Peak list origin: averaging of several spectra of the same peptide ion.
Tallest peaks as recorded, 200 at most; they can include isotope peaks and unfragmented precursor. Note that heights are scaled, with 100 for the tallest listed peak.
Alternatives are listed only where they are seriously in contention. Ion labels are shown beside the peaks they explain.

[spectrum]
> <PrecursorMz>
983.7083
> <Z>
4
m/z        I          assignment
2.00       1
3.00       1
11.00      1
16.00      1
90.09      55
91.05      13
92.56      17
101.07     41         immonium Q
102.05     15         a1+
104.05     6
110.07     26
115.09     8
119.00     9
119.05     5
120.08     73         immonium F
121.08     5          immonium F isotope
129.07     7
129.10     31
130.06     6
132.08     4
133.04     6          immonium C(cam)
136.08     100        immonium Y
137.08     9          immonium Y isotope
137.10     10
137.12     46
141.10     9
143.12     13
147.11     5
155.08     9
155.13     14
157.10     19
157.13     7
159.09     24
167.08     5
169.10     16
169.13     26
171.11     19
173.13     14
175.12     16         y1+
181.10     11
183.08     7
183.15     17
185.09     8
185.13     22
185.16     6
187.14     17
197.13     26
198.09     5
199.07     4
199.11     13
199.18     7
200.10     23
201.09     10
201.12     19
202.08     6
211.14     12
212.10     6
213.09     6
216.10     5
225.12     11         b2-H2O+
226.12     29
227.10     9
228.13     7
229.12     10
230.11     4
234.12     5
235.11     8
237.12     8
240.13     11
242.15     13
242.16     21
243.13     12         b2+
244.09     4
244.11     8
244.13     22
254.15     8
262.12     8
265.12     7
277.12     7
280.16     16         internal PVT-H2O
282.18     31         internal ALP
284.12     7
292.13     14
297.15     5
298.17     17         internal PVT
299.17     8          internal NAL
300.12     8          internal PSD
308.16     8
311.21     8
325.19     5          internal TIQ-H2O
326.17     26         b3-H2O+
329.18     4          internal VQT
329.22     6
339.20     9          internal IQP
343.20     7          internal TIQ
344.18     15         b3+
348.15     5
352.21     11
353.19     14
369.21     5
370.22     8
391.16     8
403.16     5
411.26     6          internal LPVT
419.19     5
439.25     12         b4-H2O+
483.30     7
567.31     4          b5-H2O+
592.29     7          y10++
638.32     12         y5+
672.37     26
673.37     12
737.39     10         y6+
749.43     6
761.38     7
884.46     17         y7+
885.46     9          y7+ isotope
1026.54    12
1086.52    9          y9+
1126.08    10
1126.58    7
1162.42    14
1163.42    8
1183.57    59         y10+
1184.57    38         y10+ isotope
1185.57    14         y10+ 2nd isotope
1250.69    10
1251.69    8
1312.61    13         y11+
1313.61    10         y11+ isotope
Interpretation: ELTIQPGC(cam)SSGQACENALPVTYSNVEPSDFVQTFSR, 90%
Modified residues: carbamidomethylation on C8
Molecular formula: C168H259N45O60S2
Share of listed intensity explained: 38%
Protein match: Signal peptidase I (lepB, P00803)
Order not fixed by the main ion series: E1-L2, I4-V25, S28-D29, Q32-S35

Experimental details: Species sampled: Escherichia coli. Fragmentation method: HCD.